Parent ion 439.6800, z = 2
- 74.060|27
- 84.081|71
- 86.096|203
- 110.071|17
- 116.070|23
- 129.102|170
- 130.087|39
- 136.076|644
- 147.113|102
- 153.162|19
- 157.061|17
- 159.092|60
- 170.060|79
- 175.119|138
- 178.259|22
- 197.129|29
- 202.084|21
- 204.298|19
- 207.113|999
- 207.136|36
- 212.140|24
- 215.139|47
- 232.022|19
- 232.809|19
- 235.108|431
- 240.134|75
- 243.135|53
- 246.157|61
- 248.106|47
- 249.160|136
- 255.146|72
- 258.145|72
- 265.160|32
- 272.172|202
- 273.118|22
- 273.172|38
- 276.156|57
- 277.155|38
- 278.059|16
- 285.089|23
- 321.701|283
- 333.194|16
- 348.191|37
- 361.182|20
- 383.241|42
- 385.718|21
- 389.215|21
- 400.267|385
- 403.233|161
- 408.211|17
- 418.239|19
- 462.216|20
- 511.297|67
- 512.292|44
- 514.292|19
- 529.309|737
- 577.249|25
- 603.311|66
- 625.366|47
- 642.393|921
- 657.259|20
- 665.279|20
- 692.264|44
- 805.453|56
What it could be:
1. WDDADEK (probable, 90%)
Modifications: none | Molecular formula: C37H51N9O16 | Monoisotopic mass: 877.3454 Da | Error: +0.1 ppm | Explained intensity: 9% | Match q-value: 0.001 | Measured neutral mass: 877.345 Da
Interpreted peaks: imm. K-NH3 at 84.08 | y1-H2O at 129.10 | y1-NH3 at 130.09 | y1 at 147.11 | imm. W at 159.09 | y2-H2O at 258.15 | y2 at 276.16 | y4 at 462.22 | y5 at 577.25 | y6 at 692.26
Another precursor seems to contribute: AYLEKPR, charge 2, m/z 438.75; its peaks: y1 at 175.12 | b2 at 235.11 | y2 at 272.17 | b3 at 348.19 | y3 at 400.27 | y4 at 529.31 | y5 at 642.39 | y6 at 805.45

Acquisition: Recorded for this sample: organism: Saccharomyces cerevisiae. Proteins were cut into peptides with trypsin. Fragmentation: HCD.